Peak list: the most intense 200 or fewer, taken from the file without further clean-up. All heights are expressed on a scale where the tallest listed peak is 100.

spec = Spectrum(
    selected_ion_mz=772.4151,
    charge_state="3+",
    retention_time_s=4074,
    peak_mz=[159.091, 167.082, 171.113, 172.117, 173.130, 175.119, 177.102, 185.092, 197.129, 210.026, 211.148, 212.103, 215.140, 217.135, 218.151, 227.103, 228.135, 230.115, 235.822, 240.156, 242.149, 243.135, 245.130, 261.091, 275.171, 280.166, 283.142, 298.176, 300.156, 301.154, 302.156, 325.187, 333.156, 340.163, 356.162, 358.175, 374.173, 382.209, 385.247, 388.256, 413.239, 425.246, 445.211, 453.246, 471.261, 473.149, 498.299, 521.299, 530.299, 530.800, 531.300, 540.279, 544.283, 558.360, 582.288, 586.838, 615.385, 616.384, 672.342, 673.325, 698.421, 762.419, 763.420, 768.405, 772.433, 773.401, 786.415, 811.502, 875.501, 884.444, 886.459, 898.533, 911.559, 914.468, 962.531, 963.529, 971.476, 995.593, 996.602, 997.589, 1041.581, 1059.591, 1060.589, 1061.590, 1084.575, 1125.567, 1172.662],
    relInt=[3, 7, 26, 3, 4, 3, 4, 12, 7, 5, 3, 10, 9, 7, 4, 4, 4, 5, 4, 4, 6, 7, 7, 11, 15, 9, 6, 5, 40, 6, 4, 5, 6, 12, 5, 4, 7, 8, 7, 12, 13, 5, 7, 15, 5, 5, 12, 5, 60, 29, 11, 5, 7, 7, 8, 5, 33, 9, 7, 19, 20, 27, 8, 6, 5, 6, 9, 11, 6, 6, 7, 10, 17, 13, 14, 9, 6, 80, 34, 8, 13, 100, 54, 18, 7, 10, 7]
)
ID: GLEIMELGAGTALPSIM[Oxidation]GGLLGAK
Confidence in the match: confident, 99%
Close rivals: none found
Formula: C101H175N25O32S2
Precursor error: -1.8 ppm
Bond coverage: 18 of 23
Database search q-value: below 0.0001
Protein: Amino acid transporter transmembrane domain-containing protein (FUG_LOCUS512007, A0A4E9EJR9)
Species: Gibberella zeae
Order not fixed by the main ion series: G1-L2, G8-A9, T11-A12, G19-L20, A23-K24
Peaks accounted for: 167.082 (PS-H2O internal) | 171.113 (b2) | 172.117 (b2+i) | 185.092 (PS internal) | 212.103 (AGT-H2O internal) | 215.140 (LE-CO internal) | 217.135 (IM-CO internal) | 218.151 (y2) | 228.135 (GGL internal) | 230.115 (AGT internal) | 242.149 (LGA internal) | 243.135 (LE internal) | 245.130 (IM internal) | 261.091 (ME internal) | 275.171 (y3) | 280.166 (LPS-H2O internal) | 298.176 (LPS internal) | 300.156 (b3) | 356.162 (EIM-H2O internal) | 374.173 (EIM internal) | 385.247 (a4) | 388.256 (y4) | 413.239 (b4) | 445.211 (PSIM[Oxidation] internal) | 498.299 (y11-CH4SO^2) | 521.299 (y11-H2O^2) | 530.299 (y11^2) | 530.800 (y11^2+i) | 531.300 (y11^2+2i) | 544.283 (b5) | 558.360 (y6) | 586.838 (y12^2) | 615.385 (y7) | 616.384 (y7+i) | 673.325 (b6) | 698.421 (y8-CH4SO) | 762.419 (y8) | 763.420 (y8+i) | 768.405 (b7-H2O) | 786.415 (b7) | 811.502 (y9-CH4SO) | 875.501 (y9) | 898.533 (y10-CH4SO) | 914.468 (b9) | 962.531 (y10) | 963.529 (y10+i) | 971.476 (b10) | 995.593 (y11-CH4SO) | 996.602 (y11-CH4SO+i) | 1041.581 (y11-H2O) | 1059.591 (y11) | 1060.589 (y11+i) | 1061.590 (y11+2i) | 1125.567 (b12-H2O) | 1172.662 (y12)

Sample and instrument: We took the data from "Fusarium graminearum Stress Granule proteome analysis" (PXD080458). Organism(s): Fusarium graminearum. Sample details: extract: stress granule-enriched fraction. Proteins were digested with trypsin. Data were collected on Q Exactive.